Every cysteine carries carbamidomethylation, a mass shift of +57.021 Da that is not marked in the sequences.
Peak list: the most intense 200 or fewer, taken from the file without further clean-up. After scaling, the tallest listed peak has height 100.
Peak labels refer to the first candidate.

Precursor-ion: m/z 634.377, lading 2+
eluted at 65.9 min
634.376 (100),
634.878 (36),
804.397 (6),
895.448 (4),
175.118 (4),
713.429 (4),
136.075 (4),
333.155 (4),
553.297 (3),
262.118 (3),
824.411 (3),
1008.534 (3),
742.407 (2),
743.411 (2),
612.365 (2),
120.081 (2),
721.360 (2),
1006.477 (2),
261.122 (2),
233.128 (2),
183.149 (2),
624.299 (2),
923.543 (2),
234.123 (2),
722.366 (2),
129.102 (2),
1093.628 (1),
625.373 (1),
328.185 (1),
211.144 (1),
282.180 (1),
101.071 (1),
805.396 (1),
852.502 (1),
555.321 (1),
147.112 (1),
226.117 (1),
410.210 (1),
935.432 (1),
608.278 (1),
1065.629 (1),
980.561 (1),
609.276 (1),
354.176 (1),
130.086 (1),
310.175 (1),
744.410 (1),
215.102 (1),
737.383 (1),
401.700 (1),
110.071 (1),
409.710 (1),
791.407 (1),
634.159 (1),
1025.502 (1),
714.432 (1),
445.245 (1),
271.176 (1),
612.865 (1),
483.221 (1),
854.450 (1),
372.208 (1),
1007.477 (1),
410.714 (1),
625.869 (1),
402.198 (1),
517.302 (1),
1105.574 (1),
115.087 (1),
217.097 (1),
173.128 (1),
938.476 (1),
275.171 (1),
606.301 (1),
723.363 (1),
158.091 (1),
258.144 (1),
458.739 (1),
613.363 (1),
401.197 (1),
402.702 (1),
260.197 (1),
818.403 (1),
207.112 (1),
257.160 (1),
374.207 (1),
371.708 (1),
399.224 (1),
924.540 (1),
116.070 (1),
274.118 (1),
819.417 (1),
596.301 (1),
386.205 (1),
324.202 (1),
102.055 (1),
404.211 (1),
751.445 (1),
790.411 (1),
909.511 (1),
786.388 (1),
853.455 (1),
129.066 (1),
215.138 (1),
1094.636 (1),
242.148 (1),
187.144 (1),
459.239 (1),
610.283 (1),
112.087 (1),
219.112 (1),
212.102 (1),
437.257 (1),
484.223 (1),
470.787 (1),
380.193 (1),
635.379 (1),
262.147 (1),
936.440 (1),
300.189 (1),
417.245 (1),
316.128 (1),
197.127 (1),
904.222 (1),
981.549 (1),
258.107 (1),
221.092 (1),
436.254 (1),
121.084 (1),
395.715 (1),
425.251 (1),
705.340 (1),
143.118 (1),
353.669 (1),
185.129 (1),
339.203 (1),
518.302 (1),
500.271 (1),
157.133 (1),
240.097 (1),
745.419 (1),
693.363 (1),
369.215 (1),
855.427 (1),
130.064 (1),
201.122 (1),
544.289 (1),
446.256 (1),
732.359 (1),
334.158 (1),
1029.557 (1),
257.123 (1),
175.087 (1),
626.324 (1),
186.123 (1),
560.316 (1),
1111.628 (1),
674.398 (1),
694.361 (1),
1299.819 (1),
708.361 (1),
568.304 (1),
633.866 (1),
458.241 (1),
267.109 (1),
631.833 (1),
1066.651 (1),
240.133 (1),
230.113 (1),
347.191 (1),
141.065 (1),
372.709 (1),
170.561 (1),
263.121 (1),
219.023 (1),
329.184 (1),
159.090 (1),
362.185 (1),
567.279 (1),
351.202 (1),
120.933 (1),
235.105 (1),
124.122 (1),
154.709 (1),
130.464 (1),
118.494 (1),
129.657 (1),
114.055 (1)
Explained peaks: [(175.118, "y1"), (517.302, "y5"), (713.429, "y7"), (470.787, "y9(2+)"), (114.055, "b1"), (215.102, "b2"), (328.185, "b3"), (399.224, "b4"), (555.321, "b5"), (751.445, "b7"), (852.502, "b8"), (909.511, "b9"), (980.561, "b10"), (1093.628, "b11"), (158.091, "y1-17"), (271.176, "y2-17"), (923.543, "y9-17"), (310.175, "b3-18"), (446.256, "b9-18(2+)"), (300.189, "a3"), (625.373, "parent-18(2+)"), (634.376, "parent(2+)"), (212.102, "internal TGA-18"), (230.113, "internal TGA"), (240.133, "internal VTG-18"), (242.148, "internal GAL"), (258.144, "internal VTG"), (329.184, "internal VTGA"), (112.087, "immonium R-17"), (518.302, "y5 M+1"), (625.869, "parent-18(2+) M+1"), (634.878, "parent(2+) M+1"), (635.379, "parent(2+) M+2"), (714.432, "y7 M+1"), (924.540, "y9-17 M+1"), (1094.636, "b11 M+1")]
Shortlist:
  [Acetyl]-ATIARPVTGALR, probability 99%
Chemical formula: C55H98N18O16
Monoisotopic mass: 1266.7408 Da
Source protein: Uncharacterized protein (Mp_3g24700, A0AAF6B4F7)
Organism: Marchantia polymorpha
Order taken from the database: P6-V7
Probable second peptide in the scan: YPLASLGYEQK (2+, m/z 634.83): y1 147.112, b2 261.122, y2 275.171, b3 374.207, y3 404.211, b4 445.245, y4 567.279, y5 624.299, y6 737.383, y7 824.411, y8 895.448, y9 1008.534

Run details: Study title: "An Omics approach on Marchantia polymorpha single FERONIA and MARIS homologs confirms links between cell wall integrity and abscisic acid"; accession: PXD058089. Sampled organism(s): Marchantia polymorpha. Sample details: run type: fraction series; material: thallus with rhizoids; pooled conditions: Tak-1, Tak-2, Mpfer-1, Mpmri-1; extract: strong cation exchange fractionation; fraction: SCX fraction 8. Protease for the digest: trypsin. Acquisition: HCD on Q Exactive Plus.